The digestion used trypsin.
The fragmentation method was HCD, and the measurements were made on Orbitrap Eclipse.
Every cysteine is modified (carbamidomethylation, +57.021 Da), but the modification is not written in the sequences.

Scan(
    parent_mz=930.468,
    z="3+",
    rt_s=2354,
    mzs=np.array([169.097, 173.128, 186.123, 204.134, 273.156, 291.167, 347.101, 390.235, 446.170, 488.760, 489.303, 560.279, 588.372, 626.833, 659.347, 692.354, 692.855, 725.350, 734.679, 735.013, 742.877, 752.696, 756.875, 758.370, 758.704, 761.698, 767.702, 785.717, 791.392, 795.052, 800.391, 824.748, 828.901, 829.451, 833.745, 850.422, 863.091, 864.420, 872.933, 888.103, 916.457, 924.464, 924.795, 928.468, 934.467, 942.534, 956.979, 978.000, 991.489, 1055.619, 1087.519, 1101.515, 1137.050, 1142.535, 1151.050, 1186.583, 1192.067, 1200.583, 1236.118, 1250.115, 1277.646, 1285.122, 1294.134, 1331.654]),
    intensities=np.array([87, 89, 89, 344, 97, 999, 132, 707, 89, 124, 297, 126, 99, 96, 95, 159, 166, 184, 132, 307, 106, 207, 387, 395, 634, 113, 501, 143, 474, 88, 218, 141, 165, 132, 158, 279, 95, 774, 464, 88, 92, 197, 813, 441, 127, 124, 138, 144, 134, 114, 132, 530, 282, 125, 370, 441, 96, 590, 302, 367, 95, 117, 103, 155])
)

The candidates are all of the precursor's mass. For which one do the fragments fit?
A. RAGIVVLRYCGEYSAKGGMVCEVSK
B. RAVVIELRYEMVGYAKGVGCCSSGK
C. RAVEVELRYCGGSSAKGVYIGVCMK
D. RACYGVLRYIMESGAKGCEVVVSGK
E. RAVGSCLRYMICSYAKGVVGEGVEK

D, which is RACYGVLRYIMESGAKGCEVVVSGK. Compare the matched b and y ions: 0 for A, 3 for B, 0 for C, 20 for D and 0 for E.

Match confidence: 0.99
Peak labels:
m/z 204.134: y2
m/z 291.167: y3
m/z 390.235: y4
m/z 489.303: y5
m/z 588.372: y6
m/z 934.467: y9
m/z 1277.646: y13
m/z 488.760: b8(2+)
m/z 626.833: b10(2+)
m/z 692.354: b11(2+)
m/z 756.875: b12(2+)
m/z 800.391: b13(2+)
m/z 828.901: b14(2+)
m/z 864.420: b15(2+)
m/z 928.468: b16(2+)
m/z 956.979: b17(2+)
m/z 1101.515: b19(2+)
m/z 1151.050: b20(2+)
m/z 1200.583: b21(2+)
m/z 1250.115: b22(2+)
m/z 186.123: y2-18
m/z 273.156: y3-18
m/z 916.457: y9-18
m/z 791.392: b13-18(2+)
m/z 1142.535: b20-17(2+)
m/z 1192.067: b21-17(2+)
m/z 1285.122: b23-17(2+)
m/z 924.464: precursor-18(3+)
m/z 924.795: precursor-17(3+)
m/z 347.101: internal GCE
m/z 446.170: internal GCEV
m/z 692.855: b11(2+)+i